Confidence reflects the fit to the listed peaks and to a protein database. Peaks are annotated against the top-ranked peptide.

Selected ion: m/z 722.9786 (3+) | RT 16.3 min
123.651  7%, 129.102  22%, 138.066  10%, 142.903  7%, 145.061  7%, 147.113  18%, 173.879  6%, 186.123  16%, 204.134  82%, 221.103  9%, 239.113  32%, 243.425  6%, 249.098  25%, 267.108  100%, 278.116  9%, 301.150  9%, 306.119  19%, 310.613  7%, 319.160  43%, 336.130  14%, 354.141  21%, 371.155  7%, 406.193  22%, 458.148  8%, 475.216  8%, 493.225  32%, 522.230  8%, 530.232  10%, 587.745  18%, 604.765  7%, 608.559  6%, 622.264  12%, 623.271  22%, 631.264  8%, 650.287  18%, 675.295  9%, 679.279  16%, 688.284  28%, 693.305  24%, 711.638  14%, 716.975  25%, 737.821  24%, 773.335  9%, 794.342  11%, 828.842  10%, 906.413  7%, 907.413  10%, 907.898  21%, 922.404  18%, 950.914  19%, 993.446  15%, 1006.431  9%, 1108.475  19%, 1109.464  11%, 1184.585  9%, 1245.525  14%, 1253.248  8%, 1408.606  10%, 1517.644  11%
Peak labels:
147.113	y1
204.134	y2
319.160	y3
406.193	y4
493.225	y5
622.264	y6
693.305	y7
906.413	y9
993.446	y10
1108.475	y11
1245.525	y12
623.271	y12^2
1517.644	y15
950.914	y19^2
267.108	b2
354.141	b3
522.230	b5
650.287	b6
794.342	b8
922.404	b9
530.232	b10^2
587.745	b11^2
631.264	b12^2
688.284	b13^2
737.821	b14^2
773.335	b15^2
129.102	y1-18
186.123	y2-18
301.150	y3-18
475.216	y5-18
675.295	y7-18
1006.431	y20-18^2
249.098	b2-18
336.130	b3-18
679.279	b13-18^2
239.113	a2
716.975	precursor-18^3
145.061	internal GS
Rank 1: HESPAQGSQHDSNVAESSN(deam)GK
Est. probability: 99%
Close rivals: none in contention
Formula: C85H131N29O38 | Theoretical neutral mass: 2165.9210 Da | Precursor mass error: -3.2 ppm | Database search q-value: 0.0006 | Protein match: Uncharacterized protein (AXG93_4685s1060, A0A176WLW9) | Measured neutral mass: 2165.914 Da

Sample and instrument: The sample material stems from Marchantia polymorpha. For digestion, trypsin was used. Peptides were fragmented with HCD and the spectra were recorded on Orbitrap Exploris 480.